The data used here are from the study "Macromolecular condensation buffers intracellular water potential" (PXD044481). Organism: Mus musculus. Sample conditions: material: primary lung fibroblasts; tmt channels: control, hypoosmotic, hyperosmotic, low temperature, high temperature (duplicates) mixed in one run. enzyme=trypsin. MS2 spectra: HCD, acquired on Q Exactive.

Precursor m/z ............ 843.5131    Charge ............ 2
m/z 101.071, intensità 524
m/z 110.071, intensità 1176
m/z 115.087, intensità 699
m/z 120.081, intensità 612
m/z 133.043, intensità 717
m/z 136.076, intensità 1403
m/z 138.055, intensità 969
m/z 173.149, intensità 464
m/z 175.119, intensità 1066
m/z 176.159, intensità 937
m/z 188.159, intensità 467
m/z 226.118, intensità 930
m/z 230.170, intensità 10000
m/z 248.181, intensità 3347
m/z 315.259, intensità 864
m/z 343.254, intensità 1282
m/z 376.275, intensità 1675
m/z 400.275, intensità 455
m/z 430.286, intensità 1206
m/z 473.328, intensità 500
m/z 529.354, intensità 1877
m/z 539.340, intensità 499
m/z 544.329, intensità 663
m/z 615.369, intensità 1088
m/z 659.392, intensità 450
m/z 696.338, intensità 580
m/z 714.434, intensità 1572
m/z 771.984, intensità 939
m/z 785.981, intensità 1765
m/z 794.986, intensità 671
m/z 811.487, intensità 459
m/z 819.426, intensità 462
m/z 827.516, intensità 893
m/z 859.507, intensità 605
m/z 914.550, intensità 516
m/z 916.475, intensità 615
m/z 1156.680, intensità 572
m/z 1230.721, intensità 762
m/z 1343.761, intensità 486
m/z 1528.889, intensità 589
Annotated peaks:
- 473.328: y2
- 659.392: y4
- 859.507: y6
- 1343.761: y12
- 343.254: b1
- 400.275: b2
- 544.329: b4
- 615.369: b5
- 714.434: b6
- 827.516: b7
- 914.550: b8
- 1156.680: b10
- 785.981: b12++
- 315.259: a1
- 230.170: whole tag
Peptide candidates:
1. (+229.16)-LGGSAVISLEGK(+229.16)P, 0.99
Modifications: a TMT 6/10/11-plex tag on the N-terminus and a TMT 6/10/11-plex tag on K12; Monoisotopic mass: 1685.0129 Da; Precursor mass error: -0.8 ppm; Intensity explained: 48%; Bond coverage: 11 of 12; Source protein: Cofilin-1 (Cfl1, P18760); Position in protein: 153-165; Neutral mass: 1685.012 Da; Specificity: one end was not made by the enzyme; Residues the ladder does not order: G3-S4